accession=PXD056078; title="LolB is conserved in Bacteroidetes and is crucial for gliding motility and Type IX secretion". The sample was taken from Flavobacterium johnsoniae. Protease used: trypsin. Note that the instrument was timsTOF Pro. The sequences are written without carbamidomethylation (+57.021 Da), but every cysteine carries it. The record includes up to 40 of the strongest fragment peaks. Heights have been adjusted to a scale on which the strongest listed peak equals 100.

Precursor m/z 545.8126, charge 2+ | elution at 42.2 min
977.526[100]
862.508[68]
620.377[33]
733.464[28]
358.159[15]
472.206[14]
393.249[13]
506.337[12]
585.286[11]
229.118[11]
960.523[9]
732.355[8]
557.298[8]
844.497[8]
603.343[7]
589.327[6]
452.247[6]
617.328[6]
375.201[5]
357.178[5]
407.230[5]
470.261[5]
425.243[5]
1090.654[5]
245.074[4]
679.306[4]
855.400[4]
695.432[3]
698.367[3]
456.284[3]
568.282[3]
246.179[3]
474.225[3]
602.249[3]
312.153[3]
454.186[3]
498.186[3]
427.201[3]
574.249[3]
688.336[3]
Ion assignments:
mz,ion
246.179,y2
393.249,y3
506.337,y4
620.377,y5
733.464,y6
862.508,y7
977.526,y8
229.118,b2
358.159,b3
585.286,b5
698.367,b6
603.343,y5-NH3
844.497,y7-H2O
245.074,internal DE
357.178,internal EIN
375.201,internal NLF
470.261,internal EINL
472.206,internal DEIN
What it could be:
  IDEINLFVK 0.99
PTMs: none | Elemental formula: C51H83N11O15 | Intensity explained: 78% | Bonds covered: 7 of 8 | Observed mass: 1089.611 Da | Residues the ladder does not order: V8-K9